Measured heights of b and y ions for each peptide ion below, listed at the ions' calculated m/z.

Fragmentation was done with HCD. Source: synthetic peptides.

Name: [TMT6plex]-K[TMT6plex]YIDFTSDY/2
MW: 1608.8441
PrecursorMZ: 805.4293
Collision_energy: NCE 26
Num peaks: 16
182.081 2 y1
297.108 3 y2
384.140 1 y3
485.188 1 y4
489.805 58 b4++
563.339 15 b5++
587.428 3 b1
613.863 27 b6++
632.256 1 y5
657.379 17 b7++
714.892 100 b8++
750.491 2 b2
863.576 3 b3
978.602 5 b4
1125.671 3 b5
1226.719 3 b6

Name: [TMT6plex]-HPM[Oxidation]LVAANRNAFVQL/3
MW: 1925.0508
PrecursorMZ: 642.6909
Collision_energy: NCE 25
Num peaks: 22
132.102 8 y1
260.160 25 y2
306.162 17 b3++
359.229 5 y3
362.704 33 b4++
367.229 28 b1
412.239 20 b5++
447.757 11 b6++
483.276 3 b7++
618.348 4 b9++
675.369 3 b10++
710.888 27 b11++
724.401 3 b4
780.422 2 y14++
784.422 76 b12++
823.470 2 b5
833.956 100 b13++
897.985 18 b14++
961.521 2 y8
1032.558 4 y9
1103.596 8 y10
1202.664 2 y11

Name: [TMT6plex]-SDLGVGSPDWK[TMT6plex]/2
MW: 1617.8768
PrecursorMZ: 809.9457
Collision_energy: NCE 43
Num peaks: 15
317.202 16 b1
376.276 32 y1
432.229 100 b2
545.313 22 b3
562.355 65 y2
602.335 53 b4
677.382 4 y3
701.403 14 b5
758.425 18 b6
774.435 23 y4
845.457 11 b7
861.467 4 y5
918.488 10 y6
1057.536 11 b9
1074.578 4 y8

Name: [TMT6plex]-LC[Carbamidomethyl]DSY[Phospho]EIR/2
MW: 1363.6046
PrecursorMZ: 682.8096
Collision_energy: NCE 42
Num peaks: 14
175.119 100 y1
288.203 66 y2
343.254 23 b1
417.246 3 y3
503.285 10 b2
618.312 36 b3
660.275 2 y4
705.344 20 b4
747.307 27 y5
862.334 3 y6
948.374 6 b5
1022.365 3 y7
1077.416 8 b6
1190.500 5 b7

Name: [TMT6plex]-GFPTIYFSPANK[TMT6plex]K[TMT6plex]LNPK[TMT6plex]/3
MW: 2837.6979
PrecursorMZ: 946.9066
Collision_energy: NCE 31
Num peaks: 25
287.192 31 b1
376.276 37 y1
434.260 100 b2
473.328 93 y2
531.313 5 b3
587.371 22 y3
632.361 18 b4
700.456 14 y4
707.989 14 y6++
745.445 35 b5
765.011 9 y7++
849.056 60 y9++
891.503 10 b12++
892.572 32 y10++
908.508 20 b6
966.106 16 y11++
1047.638 30 y12++
1055.576 10 b7
1057.713 7 y5
1070.132 17 b13++
1104.180 6 y13++
1126.674 13 b14++
1142.608 12 b8
1183.696 34 b15++
1203.230 58 y15++

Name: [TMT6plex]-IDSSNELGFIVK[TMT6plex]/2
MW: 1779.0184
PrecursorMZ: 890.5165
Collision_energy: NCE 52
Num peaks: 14
343.254 53 b1
376.276 52 y1
458.281 100 b2
475.344 21 y2
545.313 22 b3
588.428 3 y3
632.345 16 b4
719.393 2 y11++
735.497 1 y4
746.388 30 b5
792.518 2 y5
875.431 25 b6
988.515 6 b7
1045.536 7 b8

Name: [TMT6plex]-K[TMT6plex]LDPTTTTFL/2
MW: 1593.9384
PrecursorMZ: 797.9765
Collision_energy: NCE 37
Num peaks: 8
279.170 42 y2
507.323 67 b5++
557.847 50 b6++
587.428 42 b1
608.371 33 b7++
658.895 17 b8++
700.512 17 b2
815.539 100 b3

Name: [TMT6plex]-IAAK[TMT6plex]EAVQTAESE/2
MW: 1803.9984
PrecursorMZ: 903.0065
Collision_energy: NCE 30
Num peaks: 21
148.060 2 y1
235.092 5 y2
343.254 12 b1
414.291 9 b2
435.172 2 y4
485.328 3 b3
521.837 18 b6++
536.220 2 y5
571.371 24 b7++
635.400 45 b8++
664.278 3 y6
685.924 46 b9++
721.443 42 b10++
785.964 100 b11++
829.480 32 b12++
842.586 3 b4
971.629 5 b5
1042.666 8 b6
1141.734 10 b7
1269.793 7 b8
1462.759 7 y12

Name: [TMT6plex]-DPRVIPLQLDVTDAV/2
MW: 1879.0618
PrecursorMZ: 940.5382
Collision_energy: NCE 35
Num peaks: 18
118.086 1 y1
189.123 4 y2
345.197 100 b1
510.824 3 b7++
574.853 18 b8++
598.351 1 b3
631.395 7 b9++
688.909 81 b10++
697.419 2 b4
738.443 12 b11++
788.967 6 b12++
810.503 7 b5
846.480 31 b13++
881.999 5 b14++
1020.640 2 b7
1148.699 3 b8
1376.810 4 b10
1535.879 16 y14

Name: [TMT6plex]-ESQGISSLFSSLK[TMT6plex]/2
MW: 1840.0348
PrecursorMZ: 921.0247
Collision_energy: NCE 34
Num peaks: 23
359.213 68 b1
376.276 100 y1
446.245 28 b2
489.360 24 y2
574.303 36 b3
576.392 29 y3
631.325 33 b4
663.424 41 y4
744.409 42 b5
810.492 32 y5
831.441 17 b6
918.473 17 b7
923.576 13 y6
1010.608 13 y7
1031.557 15 b8
1097.640 29 y8
1178.625 11 b9
1265.657 6 b10
1267.746 11 y10
1352.690 4 b11
1395.804 4 y11
1465.774 4 b12
1482.837 7 y12

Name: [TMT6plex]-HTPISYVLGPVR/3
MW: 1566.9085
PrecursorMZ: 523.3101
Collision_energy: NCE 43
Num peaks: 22
175.119 53 y1
184.118 12 b1++
186.124 4 y3++
234.642 15 b2++
271.176 5 y5++
274.187 2 y2
283.168 8 b3++
339.710 15 b4++
367.229 66 b1
371.240 17 y3
383.226 10 b5++
428.262 87 y4
468.277 100 b2
541.346 100 y5
565.330 3 b3
640.414 38 y6
678.414 13 b4
765.446 18 b5
803.477 18 y7
890.509 41 y8
928.509 5 b6
1003.594 3 y9

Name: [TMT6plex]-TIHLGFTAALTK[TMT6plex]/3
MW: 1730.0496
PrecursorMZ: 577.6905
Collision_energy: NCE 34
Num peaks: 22
291.184 56 b3++
331.218 4 b1
347.726 22 b4++
376.237 76 b5++
376.276 26 y1
444.302 28 b2
449.771 36 b6++
477.323 100 y2
500.295 36 b7++
535.813 50 b8++
571.332 51 b9++
581.361 51 b3
590.407 64 y3
627.874 4 b10++
661.445 56 y4
694.445 8 b4
732.482 35 y5
751.466 9 b5
833.529 18 y6
898.535 4 b6
980.598 4 y7
1037.619 6 y8